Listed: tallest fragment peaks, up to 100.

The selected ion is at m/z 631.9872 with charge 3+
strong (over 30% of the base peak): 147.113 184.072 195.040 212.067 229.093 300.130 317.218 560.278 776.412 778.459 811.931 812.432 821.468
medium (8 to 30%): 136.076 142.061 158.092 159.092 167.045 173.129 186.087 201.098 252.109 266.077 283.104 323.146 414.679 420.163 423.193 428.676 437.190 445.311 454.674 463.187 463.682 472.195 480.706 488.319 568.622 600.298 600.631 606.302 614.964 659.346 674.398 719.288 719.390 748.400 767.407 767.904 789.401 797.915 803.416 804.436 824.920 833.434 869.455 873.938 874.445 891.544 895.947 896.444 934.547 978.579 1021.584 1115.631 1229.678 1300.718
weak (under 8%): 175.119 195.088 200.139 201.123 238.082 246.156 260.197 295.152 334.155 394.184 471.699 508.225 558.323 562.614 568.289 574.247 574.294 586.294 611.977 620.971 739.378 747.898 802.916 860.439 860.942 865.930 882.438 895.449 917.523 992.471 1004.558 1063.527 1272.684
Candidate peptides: no peptide assigned

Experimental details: enzyme=trypsin. The measurements used Q Exactive HF as the mass spectrometer and HCD for fragmentation.